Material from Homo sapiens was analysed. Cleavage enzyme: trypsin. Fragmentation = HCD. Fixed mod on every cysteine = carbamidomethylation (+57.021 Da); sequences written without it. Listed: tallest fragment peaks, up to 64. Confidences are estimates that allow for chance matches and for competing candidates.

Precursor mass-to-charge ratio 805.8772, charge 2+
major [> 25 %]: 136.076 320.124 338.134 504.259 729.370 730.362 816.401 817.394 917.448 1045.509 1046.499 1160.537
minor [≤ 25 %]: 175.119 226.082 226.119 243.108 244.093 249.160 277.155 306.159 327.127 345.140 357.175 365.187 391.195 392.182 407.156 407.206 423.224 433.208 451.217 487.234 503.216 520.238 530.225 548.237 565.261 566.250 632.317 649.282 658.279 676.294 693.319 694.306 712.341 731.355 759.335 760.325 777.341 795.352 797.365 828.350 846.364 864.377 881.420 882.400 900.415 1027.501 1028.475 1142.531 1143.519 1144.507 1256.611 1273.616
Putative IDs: {"SSYLN[Deamidated]QTSPQPTMR": 0.90, "SSYLNQ[Deamidated]TSPQPTMR": 0.10}
Modified residues: deamidation on N5
Elemental formula: C67H107N19O25S
Theoretical neutral mass: 1609.7406 Da
Mass error: -0.5 ppm
Cleavages seen: 11 of 13
Species: Homo sapiens
Measured neutral mass: 1609.740 Da
Order taken from the database: S1-Y3
Interpreted peaks, taking the likeliest candidate: 175.119 -> y1 | 306.159 -> y2 | 407.206 -> y3 | 504.259 -> y4 | 632.317 -> y5 | 729.370 -> y6 | 816.401 -> y7 | 917.448 -> y8 | 1045.509 -> y9 | 1160.537 -> y10 | 1273.616 -> y11 | 338.134 -> b3 | 451.217 -> b4 | 566.250 -> b5 | 694.306 -> b6 | 795.352 -> b7 | 487.234 -> y4-NH3 | 712.341 -> y6-NH3 | 900.415 -> y8-NH3 | 1027.501 -> y9-H2O | 1028.475 -> y9-NH3 | 1142.531 -> y10-H2O | 320.124 -> b3-H2O | 433.208 -> b4-H2O | 548.237 -> b5-H2O | 676.294 -> b6-H2O | 777.341 -> b7-H2O | 864.377 -> b8-H2O | 423.224 -> a4 | 797.365 -> precursor-NH3²⁺ | 226.119 -> PQ internal | 244.093 -> N[Deamidated]Q internal | 249.160 -> YL-CO internal | 277.155 -> YL internal | 327.127 -> N[Deamidated]QT-H2O internal | 345.140 -> N[Deamidated]QT internal | 357.175 -> LN[Deamidated]Q internal | 392.182 -> YLN[Deamidated] internal | 520.238 -> YLN[Deamidated]Q internal | 136.076 -> Imm-Y